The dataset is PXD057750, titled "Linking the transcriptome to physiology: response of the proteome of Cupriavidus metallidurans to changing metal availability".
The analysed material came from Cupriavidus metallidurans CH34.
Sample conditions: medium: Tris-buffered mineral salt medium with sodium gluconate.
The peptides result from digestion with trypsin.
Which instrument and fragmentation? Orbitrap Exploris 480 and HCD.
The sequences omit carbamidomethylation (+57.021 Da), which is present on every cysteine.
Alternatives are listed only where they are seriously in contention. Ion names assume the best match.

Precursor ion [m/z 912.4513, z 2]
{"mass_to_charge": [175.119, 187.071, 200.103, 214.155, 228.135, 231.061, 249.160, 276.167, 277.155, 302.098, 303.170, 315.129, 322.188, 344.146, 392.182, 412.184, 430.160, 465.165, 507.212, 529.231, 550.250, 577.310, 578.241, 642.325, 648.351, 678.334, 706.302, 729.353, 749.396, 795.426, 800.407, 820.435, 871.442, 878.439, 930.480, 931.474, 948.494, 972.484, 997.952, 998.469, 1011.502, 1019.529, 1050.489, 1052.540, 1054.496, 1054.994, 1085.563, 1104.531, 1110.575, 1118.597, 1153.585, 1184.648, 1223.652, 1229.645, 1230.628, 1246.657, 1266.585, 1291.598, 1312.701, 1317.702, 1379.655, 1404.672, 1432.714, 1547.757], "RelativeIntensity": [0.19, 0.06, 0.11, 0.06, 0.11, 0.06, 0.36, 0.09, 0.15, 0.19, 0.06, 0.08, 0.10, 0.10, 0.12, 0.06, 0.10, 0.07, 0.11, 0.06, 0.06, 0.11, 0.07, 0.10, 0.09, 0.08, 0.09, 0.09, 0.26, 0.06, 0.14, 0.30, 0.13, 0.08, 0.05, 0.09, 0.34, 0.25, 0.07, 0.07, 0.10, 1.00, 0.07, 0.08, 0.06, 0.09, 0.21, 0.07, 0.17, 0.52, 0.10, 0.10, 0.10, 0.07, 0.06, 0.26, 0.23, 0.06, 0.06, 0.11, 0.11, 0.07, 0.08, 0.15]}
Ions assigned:
- 1019.529: y10+
- 1118.597: y11+
- 249.160: a2+
- 948.494: y9+
- 820.435: y8+
- 1246.657: y12+
- 749.396: y7+
- 175.119: y1+
- 302.098: internal-N(+0.98)DA
- 1547.757: y15+
- 277.155: b2+
- 392.182: b3+
- 507.212: b4+
- 228.135: internal-QV
- 1317.702: y13+
- 577.310: y5+
- 200.103: internal-AQ
- 344.146: internal-LN(+0.98)D
- 430.160: internal-N(+0.98)DAQ
- 648.351: y6+
- 931.474: y9-NH3+
- 706.302: b6+
- 276.167: y2+
- 315.129: internal-DAQ
- 1432.714: y14+
- 578.241: b5+
- 1229.645: y12-NH3+
- 231.061: internal-N(+0.98)D
- 550.250: a5+
- 187.071: internal-DA
- 930.480: y9-H2O+
Peptide call: YLN(+0.98)DAQVAQATAGMLTR
ID confidence: high
Backbone bonds with an ion: 13 of 16
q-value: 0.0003
From protein: Extracellular solute-binding, family 5 ABC-type transporter protein (Rmet_2496, Q1LKF3)
Location: 388-404